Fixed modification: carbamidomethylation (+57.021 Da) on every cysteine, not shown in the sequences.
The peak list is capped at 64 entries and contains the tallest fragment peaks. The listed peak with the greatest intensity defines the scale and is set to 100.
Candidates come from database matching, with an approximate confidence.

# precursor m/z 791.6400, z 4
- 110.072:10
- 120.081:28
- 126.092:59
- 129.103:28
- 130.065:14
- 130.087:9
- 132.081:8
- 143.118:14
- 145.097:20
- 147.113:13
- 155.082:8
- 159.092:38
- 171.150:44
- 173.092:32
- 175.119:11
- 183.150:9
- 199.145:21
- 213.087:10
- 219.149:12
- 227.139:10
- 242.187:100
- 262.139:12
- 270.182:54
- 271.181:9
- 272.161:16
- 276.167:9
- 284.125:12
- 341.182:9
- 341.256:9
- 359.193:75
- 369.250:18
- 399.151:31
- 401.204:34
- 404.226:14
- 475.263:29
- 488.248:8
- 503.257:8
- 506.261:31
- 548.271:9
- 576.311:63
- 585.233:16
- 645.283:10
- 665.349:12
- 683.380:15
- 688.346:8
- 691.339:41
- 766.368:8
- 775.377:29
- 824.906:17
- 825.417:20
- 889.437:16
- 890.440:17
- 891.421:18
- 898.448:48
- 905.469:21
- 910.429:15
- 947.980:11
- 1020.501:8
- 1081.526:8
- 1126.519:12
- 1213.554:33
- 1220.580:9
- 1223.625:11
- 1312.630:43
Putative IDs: {"VVADGAGLPGEDWVFVSSK[+43.0058]DADLTDTAQTR": "leaning, 75%", "[+43.0058]-VVADGAGLPGEDWVFVSSKDADLTDTAQTR": "doubtful, 15%"}
The peaks do not settle the modification site.
Protein match: GDP-L-fucose synthase (GFUS, Q13630)
Species: Homo sapiens
Observed mass: 3162.531 Da
Assigned peaks (top candidate): 175.119 = y1 | 276.167 = y2 | 404.226 = y3 | 475.263 = y4 | 576.311 = y5 | 691.339 = y6 | 905.469 = y8 | 1020.501 = y9 | 199.145 = b2 | 270.182 = b3 | 683.380 = b8 | 1081.526 = b12 | 890.440 = y16-18^2+ | 171.150 = a2 | 242.187 = a3 | 284.125 = int(PGE) | 399.151 = int(PGED) | 401.204 = int(ADLT) | 585.233 = int(PGEDW) | 120.081 = imm(F) | 159.092 = imm(W)

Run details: The sample was obtained from Homo sapiens. Digestion was done with trypsin. Fragmentation: HCD.